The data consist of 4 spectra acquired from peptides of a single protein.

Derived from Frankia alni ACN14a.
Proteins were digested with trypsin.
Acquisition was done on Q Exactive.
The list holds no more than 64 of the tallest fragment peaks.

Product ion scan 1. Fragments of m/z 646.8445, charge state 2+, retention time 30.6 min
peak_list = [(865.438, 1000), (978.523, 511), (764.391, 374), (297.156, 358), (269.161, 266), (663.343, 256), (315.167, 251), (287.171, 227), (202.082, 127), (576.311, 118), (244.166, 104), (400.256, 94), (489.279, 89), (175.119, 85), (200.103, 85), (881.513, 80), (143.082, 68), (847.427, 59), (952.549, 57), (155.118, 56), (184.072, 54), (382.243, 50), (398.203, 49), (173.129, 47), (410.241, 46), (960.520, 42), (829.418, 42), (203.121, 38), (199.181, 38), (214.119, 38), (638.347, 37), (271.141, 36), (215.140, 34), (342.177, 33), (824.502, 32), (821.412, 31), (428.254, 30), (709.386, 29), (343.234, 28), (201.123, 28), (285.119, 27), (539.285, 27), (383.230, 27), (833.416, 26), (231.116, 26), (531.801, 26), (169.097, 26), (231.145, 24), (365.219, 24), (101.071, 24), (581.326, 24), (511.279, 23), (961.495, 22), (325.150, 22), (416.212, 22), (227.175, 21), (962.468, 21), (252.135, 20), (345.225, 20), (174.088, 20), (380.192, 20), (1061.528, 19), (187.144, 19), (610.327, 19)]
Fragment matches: 175.119 [y1+], 345.225 [y3+], 489.279 [y5+], 576.311 [y6+], 663.343 [y7+], 764.391 [y8+], 865.438 [y9+], 978.523 [y10+], 202.082 [b3+], 315.167 [b4+], 428.254 [b5+], 847.427 [y9-H2O+], 960.520 [y10-H2O+], 961.495 [y10-NH3+], 184.072 [b3-H2O+], 297.156 [b4-H2O+], 410.241 [b5-H2O+], 174.088 [a3+], 287.171 [a4+], 400.256 [a5+], 173.129 [int. SI-CO], 187.144 [int. IT-CO], 199.181 [int. II-CO], 201.123 [int. SI], 215.140 [int. IT], 227.175 [int. II]
Putative peptide: GGSIITTSSGSGLR
Conf.: confident
Probable co-eluting peptide: AAAQAGPDAVVVPK [z=2] - 143.082 [b2+], 214.119 [b3+], 244.166 [y2+], 342.177 [b4+], 343.234 [y3+], 881.513 [y9+], 952.549 [y10+]

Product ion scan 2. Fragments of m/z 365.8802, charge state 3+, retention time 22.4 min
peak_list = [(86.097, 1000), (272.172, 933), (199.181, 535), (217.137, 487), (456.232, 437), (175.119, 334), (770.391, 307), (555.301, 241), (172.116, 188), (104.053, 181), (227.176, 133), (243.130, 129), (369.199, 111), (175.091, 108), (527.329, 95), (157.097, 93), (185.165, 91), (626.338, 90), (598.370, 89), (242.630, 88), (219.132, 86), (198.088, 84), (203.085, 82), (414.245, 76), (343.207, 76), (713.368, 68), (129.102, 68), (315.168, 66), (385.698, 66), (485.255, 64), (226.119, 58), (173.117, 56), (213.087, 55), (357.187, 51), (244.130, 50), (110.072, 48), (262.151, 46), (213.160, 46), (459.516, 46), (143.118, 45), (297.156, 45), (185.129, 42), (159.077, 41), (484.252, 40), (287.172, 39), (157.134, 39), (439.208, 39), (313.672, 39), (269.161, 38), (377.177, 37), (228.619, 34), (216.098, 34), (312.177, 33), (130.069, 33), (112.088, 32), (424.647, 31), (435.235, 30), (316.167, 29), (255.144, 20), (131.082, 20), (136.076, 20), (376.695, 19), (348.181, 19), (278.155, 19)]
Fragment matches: 175.119 [y1+], 312.177 [y2+], 369.199 [y3+], 456.232 [y4+], 228.619 [y4++], 555.301 [y5+], 278.155 [y5++], 626.338 [y6+], 313.672 [y6++], 713.368 [y7+], 357.187 [y7++], 770.391 [y8+], 385.698 [y8++], 435.235 [y9++], 227.176 [b2+], 439.208 [y4-NH3+], 348.181 [y7-H2O++], 376.695 [y8-H2O++], 199.181 [a2+], 129.102 [int. VG-CO], 131.082 [int. SA-CO], 157.097 [int. VG], 159.077 [int. SA], 185.165 [int. IV-CO], 198.088 [int. GSA-H2O], 213.160 [int. IV], 216.098 [int. GSA], 226.119 [int. VGS-H2O], 244.130 [int. VGS], 315.168 [int. VGSA], 86.097 [immonium L/I], 110.072 [immonium H], 112.088 [immonium R-NH3]
Putative peptide: LIVGSAVSGHR
Conf.: confident

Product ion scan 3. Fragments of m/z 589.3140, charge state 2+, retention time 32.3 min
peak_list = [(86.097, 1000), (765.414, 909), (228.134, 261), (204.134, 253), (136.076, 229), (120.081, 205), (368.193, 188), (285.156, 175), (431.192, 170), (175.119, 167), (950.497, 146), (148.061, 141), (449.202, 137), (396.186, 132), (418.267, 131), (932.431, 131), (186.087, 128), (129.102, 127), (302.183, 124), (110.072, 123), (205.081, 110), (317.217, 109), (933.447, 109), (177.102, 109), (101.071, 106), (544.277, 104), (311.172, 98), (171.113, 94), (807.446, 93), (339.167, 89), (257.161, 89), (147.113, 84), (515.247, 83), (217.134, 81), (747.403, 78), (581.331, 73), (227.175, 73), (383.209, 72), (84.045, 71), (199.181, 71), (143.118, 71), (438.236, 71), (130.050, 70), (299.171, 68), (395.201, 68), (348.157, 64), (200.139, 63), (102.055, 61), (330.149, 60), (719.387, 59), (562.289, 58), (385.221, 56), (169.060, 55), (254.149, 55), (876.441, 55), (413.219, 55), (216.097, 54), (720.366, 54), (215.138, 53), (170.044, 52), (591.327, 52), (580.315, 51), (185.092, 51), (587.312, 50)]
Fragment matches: 147.113 [y1+], 204.134 [y2+], 317.217 [y3+], 418.267 [y4+], 581.331 [y5+], 765.414 [y7+], 383.209 [y7++], 950.497 [y9+], 228.134 [b3+], 285.156 [b4+], 413.219 [b5+], 129.102 [y1-H2O+], 747.403 [y7-H2O+], 876.441 [y8-NH3+], 438.236 [y8-H2O++], 395.201 [b5-H2O+], 396.186 [b5-NH3+], 200.139 [a3+], 257.161 [a4+], 385.221 [a5+], 580.315 [prec-H2O++], 143.118 [int. GL-CO], 171.113 [int. GL], 185.092 [int. PS], 186.087 [int. GQ], 215.138 [int. TI], 299.171 [int. LGQ], 348.157 [int. PSY], 449.202 [int. PSYT], 562.289 [int. PSYTI], 84.045 [immonium Q-NH3], 86.097 [immonium L/I], 101.071 [immonium Q], 136.076 [immonium Y]
Putative peptide: GGLGQPSYTIGK
Conf.: confident

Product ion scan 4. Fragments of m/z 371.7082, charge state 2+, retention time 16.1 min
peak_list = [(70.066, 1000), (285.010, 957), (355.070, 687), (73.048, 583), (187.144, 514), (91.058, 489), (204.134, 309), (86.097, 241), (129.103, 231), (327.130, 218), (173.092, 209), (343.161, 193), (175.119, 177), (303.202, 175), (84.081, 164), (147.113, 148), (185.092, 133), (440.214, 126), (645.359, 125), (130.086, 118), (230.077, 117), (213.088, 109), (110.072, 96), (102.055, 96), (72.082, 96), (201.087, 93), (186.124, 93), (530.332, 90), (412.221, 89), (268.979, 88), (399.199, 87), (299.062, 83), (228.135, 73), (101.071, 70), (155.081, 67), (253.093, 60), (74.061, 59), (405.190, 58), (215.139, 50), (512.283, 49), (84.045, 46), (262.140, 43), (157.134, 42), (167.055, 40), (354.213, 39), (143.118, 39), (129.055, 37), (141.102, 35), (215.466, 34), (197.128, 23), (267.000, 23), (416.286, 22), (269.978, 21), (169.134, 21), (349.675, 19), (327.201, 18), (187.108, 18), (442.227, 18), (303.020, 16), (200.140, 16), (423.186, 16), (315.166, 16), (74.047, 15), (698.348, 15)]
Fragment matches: 147.113 [y1+], 204.134 [y2+], 303.202 [y3+], 416.286 [y4+], 530.332 [y5+], 645.359 [y6+], 213.088 [b2+], 327.130 [b3+], 440.214 [b4+], 129.103 [y1-H2O+], 130.086 [y1-NH3+], 186.124 [y2-H2O+], 187.108 [y2-NH3+], 423.186 [b4-NH3+], 185.092 [a2+], 412.221 [a4+], 327.201 [int. NLV], 343.161 [int. DNL], 442.227 [int. DNLV], 70.066 [immonium P], 72.082 [immonium V], 84.081 [immonium K-NH3], 86.097 [immonium L/I]
Putative peptide: PDNLVGK
Conf.: confident

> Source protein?
Short-chain dehydrogenase, SDR family (FRAAL0322, Q0RTV0).

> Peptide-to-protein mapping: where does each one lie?
PDNLVGK (2-8), LIVGSAVSGHR (112-122), GGSIITTSSGSGLR (134-147), GGLGQPSYTIGK (148-159).

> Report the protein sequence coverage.
16% of the protein: 44 of 276 residues.